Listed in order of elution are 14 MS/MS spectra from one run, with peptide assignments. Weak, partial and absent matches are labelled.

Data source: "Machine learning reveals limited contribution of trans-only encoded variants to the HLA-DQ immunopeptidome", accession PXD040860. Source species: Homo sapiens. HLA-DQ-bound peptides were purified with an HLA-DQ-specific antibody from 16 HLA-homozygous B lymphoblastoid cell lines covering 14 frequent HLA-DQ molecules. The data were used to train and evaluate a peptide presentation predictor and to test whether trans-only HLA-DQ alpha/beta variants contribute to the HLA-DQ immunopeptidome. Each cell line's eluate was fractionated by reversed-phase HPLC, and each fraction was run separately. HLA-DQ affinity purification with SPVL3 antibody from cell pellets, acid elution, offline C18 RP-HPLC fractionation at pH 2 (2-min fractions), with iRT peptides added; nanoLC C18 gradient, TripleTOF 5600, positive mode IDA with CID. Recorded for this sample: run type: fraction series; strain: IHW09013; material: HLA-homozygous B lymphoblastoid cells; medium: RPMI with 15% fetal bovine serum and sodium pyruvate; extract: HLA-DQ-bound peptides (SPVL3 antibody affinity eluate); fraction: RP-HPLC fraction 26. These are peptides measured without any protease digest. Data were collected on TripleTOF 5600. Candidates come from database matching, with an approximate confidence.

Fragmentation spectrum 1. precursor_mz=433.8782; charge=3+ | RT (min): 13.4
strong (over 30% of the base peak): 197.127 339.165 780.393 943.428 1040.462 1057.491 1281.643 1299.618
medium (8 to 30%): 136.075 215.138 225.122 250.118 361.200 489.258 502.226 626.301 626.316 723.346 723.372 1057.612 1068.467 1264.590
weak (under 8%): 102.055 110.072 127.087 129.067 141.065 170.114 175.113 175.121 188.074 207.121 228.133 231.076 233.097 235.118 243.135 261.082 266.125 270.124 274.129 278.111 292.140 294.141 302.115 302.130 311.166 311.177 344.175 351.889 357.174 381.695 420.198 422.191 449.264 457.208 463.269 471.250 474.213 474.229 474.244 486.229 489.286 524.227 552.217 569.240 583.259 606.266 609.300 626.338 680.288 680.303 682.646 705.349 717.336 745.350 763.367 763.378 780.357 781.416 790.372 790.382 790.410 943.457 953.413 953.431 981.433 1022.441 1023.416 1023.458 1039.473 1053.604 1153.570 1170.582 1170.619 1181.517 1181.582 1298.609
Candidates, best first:
1. ELNYGPHQWR, probability 0.99
Intensity explained: 53%
Observed mass: 1298.613 Da
Interpreted peaks: 102.06 -> a(1), 110.07 -> imm H, 136.08 -> imm Y, 175.12 -> y(1), 207.12 -> PH-CO internal, 215.14 -> a(2), 225.12 -> b(2)-H2O, 228.13 -> LN internal, 235.12 -> PH internal, 243.14 -> b(2), 250.12 -> NY-CO internal, 266.13 -> HQ internal, 278.11 -> NY internal, 292.14 -> GPH internal, 339.17 -> b(3)-H2O, 344.18 -> y(2)-NH3, 357.17 -> b(3), 361.20 -> y(2), 420.20 -> GPHQ internal, 471.25 -> y(3)-H2O, 489.26 -> y(3), 502.23 -> b(4)-H2O, 626.32 -> y(4), 723.37 -> y(5), 763.37 -> y(6)-NH3, 780.39 -> y(6), 943.46 -> y(7), 1057.49 -> y(8), 1153.57 -> y(9)-NH3, 1170.58 -> y(9), 1299.62 -> prec

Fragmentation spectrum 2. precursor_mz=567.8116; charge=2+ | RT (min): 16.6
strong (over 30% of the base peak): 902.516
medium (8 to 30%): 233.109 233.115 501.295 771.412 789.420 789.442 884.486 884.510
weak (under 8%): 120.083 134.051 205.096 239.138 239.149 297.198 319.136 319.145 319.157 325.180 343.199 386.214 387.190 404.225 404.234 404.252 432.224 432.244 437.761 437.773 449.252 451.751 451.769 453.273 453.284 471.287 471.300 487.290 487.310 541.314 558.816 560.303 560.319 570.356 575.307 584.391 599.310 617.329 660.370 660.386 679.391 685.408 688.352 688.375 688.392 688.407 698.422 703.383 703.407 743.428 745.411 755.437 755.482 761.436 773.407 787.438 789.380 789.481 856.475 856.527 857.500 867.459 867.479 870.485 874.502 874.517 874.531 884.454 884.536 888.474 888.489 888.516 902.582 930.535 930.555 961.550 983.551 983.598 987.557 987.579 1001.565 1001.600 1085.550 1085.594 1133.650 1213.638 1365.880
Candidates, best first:
1. FGNIKGATIVD, probability 0.99
Intensity explained: 56%
Observed mass: 1133.609 Da
Interpreted peaks: 120.08 -> imm F, 205.10 -> b(2), 233.12 -> y(2), 319.14 -> b(3), 343.20 -> y(7)-H2O++, 386.21 -> b(8)-H2O++, 404.23 -> a(4), 432.22 -> b(4), 451.75 -> b(9)++, 501.30 -> b(10)++, 558.82 -> prec-H2O++, 560.32 -> b(5), 575.31 -> y(6), 599.31 -> b(6)-H2O, 617.33 -> b(6), 660.39 -> a(7), 685.41 -> y(7)-H2O, 688.38 -> b(7), 703.41 -> y(7), 761.44 -> a(8), 771.41 -> b(8)-H2O, 789.42 -> b(8), 874.52 -> a(9), 884.51 -> b(9)-H2O, 902.52 -> b(9), 930.54 -> y(9), 983.55 -> b(10)-H2O, 987.56 -> y(10), 1001.57 -> b(10)

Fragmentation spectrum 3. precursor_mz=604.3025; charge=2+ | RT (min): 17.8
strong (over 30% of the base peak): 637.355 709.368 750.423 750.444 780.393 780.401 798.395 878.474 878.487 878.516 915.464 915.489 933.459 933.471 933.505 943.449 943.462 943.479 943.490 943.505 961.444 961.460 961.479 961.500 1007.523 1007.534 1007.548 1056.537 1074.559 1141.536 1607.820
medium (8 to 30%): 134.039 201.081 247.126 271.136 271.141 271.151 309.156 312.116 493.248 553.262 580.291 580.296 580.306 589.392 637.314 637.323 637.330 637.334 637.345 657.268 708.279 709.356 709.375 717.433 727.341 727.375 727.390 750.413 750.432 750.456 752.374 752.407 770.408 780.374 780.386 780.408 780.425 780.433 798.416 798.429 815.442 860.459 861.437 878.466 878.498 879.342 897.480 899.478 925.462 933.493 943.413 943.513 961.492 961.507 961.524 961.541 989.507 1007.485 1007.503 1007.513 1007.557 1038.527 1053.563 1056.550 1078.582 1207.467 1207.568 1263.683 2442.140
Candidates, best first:
1. EAEQLRAYLD, probability 0.99
Intensity explained: 25%
Observed mass: 1206.590 Da
Interpreted peaks: 247.13 -> y(2), 312.12 -> b(3)-H2O, 553.26 -> b(5)-H2O, 637.33 -> y(5), 709.37 -> b(6)-H2O, 727.38 -> b(6), 750.41 -> y(6), 770.41 -> a(7), 780.40 -> b(7)-H2O, 798.42 -> b(7), 860.46 -> y(7)-H2O, 861.44 -> y(7)-NH3, 878.47 -> y(7), 933.47 -> a(8), 943.46 -> b(8)-H2O, 961.48 -> b(8), 989.51 -> y(8)-H2O, 1007.51 -> y(8), 1056.55 -> b(9)-H2O, 1074.56 -> b(9)

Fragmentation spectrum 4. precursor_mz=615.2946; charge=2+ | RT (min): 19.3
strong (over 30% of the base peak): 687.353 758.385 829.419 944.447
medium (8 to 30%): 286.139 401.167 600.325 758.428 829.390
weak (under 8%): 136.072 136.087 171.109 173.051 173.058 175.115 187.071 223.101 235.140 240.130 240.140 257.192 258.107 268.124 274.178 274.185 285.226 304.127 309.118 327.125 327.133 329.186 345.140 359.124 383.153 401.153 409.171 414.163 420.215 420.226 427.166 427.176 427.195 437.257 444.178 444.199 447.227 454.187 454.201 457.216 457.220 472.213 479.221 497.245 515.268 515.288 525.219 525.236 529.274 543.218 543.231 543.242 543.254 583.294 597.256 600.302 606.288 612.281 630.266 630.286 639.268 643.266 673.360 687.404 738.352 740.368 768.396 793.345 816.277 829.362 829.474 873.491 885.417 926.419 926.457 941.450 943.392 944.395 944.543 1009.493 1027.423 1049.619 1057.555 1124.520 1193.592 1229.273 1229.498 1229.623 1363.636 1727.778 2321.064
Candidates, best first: no confident match
Observed mass: 1228.575 Da

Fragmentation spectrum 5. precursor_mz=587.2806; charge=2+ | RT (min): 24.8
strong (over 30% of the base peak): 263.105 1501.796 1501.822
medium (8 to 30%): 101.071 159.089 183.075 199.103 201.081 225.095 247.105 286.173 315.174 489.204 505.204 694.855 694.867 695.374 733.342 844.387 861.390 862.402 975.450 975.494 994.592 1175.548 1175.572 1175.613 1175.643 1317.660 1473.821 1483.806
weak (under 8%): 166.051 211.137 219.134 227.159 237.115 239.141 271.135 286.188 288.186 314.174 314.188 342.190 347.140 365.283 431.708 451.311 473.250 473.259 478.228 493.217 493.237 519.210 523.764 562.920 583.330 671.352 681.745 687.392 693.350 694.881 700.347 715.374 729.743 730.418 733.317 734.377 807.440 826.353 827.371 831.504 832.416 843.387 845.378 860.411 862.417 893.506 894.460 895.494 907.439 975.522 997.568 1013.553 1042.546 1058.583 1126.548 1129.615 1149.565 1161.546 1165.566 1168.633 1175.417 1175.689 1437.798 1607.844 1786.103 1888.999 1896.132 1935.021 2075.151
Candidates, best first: none found
Observed mass: 1172.547 Da

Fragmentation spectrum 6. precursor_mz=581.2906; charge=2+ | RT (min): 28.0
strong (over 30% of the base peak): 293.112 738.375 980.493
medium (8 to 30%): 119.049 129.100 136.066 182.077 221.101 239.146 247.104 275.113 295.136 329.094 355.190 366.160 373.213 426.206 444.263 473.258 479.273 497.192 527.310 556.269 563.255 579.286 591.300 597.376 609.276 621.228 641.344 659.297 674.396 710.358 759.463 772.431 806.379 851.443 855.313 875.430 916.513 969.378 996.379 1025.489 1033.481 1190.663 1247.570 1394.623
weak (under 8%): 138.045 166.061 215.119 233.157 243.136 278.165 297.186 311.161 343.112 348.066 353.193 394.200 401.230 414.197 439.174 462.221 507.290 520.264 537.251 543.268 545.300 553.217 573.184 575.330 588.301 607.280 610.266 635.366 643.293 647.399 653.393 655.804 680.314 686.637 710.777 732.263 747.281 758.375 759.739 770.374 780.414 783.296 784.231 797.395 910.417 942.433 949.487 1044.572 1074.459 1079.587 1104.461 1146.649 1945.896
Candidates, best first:
1. KLMAM[+15.9949]FLEY, probability 0.85
2. KLM[+15.9949]AMFLEY, probability 0.05
Positional isomers that this scan does not fully resolve.
Intensity explained: 28%
Observed mass: 1160.567 Da
Interpreted peaks for the first candidate: 182.08 -> y(1), 293.11 -> y(2)-H2O, 373.21 -> b(3), 444.26 -> b(4), 497.19 -> MAM[+15.9949]F internal, 591.30 -> b(5), 738.38 -> b(6), 851.44 -> b(7), 980.49 -> b(8), 1033.48 -> y(8)

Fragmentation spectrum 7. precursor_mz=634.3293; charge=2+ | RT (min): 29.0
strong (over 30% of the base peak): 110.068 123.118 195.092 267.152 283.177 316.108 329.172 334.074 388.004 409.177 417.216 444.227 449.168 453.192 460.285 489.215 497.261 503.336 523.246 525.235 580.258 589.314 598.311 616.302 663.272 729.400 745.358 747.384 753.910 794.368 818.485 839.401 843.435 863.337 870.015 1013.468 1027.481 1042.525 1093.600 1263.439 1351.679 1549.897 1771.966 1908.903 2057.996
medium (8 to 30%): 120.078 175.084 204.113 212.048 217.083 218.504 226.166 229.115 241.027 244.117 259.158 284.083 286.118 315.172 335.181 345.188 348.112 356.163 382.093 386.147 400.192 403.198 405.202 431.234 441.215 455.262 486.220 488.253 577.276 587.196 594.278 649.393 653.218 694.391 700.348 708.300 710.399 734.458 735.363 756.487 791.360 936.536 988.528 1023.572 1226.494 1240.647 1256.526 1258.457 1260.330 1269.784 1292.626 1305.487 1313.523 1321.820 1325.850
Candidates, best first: not identified
Observed mass: 1266.644 Da

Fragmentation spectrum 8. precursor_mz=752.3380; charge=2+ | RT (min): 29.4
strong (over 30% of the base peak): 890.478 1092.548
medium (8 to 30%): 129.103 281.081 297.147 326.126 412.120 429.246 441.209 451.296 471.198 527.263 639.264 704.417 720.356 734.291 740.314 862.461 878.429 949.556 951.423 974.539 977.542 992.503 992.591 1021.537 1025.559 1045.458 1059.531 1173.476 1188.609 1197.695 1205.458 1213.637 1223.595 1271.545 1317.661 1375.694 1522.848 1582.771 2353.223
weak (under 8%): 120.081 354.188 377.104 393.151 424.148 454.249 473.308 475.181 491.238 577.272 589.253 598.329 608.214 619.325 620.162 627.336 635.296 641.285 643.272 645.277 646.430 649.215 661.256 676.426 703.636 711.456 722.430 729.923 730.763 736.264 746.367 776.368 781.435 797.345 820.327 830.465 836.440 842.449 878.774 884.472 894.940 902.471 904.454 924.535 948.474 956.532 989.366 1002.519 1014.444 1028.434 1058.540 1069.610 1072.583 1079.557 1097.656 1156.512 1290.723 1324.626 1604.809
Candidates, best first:
1. TLVRSFWSDMM[+15.9949]D, probability 0.99
Intensity explained: 28%
Observed mass: 1502.661 Da
Interpreted peaks: 120.08 -> imm F, 281.08 -> y(2), 412.12 -> y(3), 645.28 -> y(10)++, 676.43 -> a(6), 704.42 -> b(6), 736.26 -> y(6)-CH4SO, 890.48 -> b(7), 977.54 -> b(8), 1092.55 -> b(9), 1173.48 -> y(9)-NH3, 1223.60 -> b(10), 1271.55 -> y(10)-H2O

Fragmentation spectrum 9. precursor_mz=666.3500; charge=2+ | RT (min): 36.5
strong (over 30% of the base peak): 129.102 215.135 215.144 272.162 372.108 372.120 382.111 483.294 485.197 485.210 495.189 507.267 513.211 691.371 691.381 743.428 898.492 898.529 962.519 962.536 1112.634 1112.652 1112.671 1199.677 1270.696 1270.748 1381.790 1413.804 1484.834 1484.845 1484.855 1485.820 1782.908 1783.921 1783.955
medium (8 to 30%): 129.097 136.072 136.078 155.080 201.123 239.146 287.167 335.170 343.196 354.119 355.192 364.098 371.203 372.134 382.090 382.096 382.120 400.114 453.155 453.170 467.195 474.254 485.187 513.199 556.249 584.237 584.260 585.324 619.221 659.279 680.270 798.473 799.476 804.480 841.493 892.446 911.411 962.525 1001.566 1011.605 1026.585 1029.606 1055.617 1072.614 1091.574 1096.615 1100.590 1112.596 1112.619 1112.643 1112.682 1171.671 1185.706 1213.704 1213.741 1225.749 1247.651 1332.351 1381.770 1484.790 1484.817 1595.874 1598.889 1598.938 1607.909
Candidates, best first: no confident match
Observed mass: 1330.685 Da
Some peaks fit a peptide that may have been co-isolated: GALESAIAIATGKM/2 at m/z 666.87, with 335.17 -> y(3), 507.27 -> y(5), 691.38 -> y(7), 962.54 -> y(10), 1091.57 -> y(11)

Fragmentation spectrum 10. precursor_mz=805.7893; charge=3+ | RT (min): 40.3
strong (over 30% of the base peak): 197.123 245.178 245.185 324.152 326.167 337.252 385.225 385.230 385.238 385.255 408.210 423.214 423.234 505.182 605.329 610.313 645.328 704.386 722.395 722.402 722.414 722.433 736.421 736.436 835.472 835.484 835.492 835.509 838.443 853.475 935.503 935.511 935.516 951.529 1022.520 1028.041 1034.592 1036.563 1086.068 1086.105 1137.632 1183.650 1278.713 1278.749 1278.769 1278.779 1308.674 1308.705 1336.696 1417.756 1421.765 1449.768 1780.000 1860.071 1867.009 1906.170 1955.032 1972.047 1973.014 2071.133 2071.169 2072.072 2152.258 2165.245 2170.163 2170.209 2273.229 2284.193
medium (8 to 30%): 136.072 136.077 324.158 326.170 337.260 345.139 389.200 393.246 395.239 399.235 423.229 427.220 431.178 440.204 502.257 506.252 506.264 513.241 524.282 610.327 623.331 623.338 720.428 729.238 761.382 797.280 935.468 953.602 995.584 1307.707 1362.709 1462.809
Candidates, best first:
1. VPPEVTVLTNSPVELREPNVLI, probability 0.90
Intensity explained: 19%
Observed mass: 2414.346 Da
Interpreted peaks: 197.12 -> b(2), 245.19 -> y(2), 423.23 -> b(4), 605.33 -> b(6)-H2O, 623.34 -> b(6), 704.39 -> b(7)-H2O, 722.41 -> b(7), 835.49 -> b(8), 838.44 -> y(15)-H2O++, 953.60 -> y(8), 1028.04 -> b(19)-NH3++, 1036.56 -> b(19)++, 1086.11 -> b(20)++, 1137.63 -> b(11), 1278.75 -> y(11), 1462.81 -> b(14), 2072.07 -> b(19), 2284.19 -> b(21)

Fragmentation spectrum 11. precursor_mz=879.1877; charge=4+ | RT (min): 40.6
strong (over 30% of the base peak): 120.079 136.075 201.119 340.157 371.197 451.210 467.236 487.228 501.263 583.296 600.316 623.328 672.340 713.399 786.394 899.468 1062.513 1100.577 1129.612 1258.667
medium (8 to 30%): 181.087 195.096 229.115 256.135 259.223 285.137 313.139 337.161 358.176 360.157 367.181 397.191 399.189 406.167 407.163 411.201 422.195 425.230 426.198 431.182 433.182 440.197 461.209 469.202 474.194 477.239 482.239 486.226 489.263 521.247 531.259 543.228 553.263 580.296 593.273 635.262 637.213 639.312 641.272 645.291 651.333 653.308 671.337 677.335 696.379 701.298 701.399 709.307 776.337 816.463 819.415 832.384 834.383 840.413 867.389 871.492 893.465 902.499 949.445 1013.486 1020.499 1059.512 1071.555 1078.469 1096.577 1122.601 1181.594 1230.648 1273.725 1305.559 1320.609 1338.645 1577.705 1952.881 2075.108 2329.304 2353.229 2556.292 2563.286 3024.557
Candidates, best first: no peptide assigned
Observed mass: 3512.722 Da

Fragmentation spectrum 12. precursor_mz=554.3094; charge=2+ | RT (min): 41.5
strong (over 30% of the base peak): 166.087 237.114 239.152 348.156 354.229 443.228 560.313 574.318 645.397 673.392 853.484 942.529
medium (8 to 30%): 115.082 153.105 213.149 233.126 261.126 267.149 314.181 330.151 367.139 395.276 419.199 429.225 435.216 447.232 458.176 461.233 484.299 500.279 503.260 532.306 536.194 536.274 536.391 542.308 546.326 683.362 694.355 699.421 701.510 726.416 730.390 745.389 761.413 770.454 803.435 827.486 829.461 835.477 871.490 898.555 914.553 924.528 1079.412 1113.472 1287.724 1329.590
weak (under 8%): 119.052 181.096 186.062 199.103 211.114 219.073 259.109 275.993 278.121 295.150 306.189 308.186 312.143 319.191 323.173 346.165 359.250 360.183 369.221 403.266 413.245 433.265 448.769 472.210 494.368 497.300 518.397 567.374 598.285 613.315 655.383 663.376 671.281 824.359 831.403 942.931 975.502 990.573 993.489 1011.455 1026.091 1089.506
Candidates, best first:
1. VPYSLIPTAF, probability 0.90
Intensity explained: 43%
Observed mass: 1106.604 Da
Interpreted peaks: 166.09 -> y(1), 237.11 -> y(2), 348.16 -> PYS internal, 360.18 -> b(3), 429.23 -> b(4)-H2O, 435.22 -> y(4), 447.23 -> b(4), 461.23 -> PYSL internal, 532.31 -> a(5), 542.31 -> b(5)-H2O, 560.31 -> b(5), 574.32 -> PYSLI internal, 645.40 -> a(6), 655.38 -> b(6)-H2O, 673.39 -> b(6), 730.39 -> y(7)-H2O, 770.45 -> b(7), 853.48 -> b(8)-H2O, 871.49 -> b(8), 924.53 -> b(9)-H2O, 942.53 -> b(9)

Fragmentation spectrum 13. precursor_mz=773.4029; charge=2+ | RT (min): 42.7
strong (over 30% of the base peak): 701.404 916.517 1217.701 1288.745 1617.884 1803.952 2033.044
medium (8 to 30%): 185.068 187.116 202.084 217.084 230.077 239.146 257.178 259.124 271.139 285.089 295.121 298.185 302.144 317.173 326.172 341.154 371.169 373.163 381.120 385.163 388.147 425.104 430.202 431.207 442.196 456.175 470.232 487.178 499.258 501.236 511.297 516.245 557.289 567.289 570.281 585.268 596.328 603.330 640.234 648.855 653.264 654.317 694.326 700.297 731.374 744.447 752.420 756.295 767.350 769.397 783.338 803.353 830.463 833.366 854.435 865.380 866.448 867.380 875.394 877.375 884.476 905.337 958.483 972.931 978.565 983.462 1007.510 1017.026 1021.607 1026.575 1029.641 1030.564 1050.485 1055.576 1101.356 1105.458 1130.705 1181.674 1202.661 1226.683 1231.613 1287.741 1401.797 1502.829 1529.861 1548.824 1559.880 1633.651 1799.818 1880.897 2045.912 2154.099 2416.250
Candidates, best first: none found
Observed mass: 1544.791 Da

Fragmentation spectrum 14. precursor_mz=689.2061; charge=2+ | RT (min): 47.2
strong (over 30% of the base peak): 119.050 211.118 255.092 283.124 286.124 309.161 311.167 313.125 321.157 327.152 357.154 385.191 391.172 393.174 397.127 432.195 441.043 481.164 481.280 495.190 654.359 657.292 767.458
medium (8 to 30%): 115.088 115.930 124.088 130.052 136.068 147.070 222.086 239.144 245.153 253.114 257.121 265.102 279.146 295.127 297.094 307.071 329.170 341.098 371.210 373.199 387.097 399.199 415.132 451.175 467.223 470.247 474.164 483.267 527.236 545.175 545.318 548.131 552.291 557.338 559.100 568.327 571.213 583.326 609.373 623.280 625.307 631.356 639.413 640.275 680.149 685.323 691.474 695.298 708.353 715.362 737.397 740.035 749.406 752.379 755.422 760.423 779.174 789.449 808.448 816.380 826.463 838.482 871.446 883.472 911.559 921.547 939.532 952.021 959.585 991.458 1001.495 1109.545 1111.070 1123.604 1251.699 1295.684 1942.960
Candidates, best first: none found
Observed mass: 1376.398 Da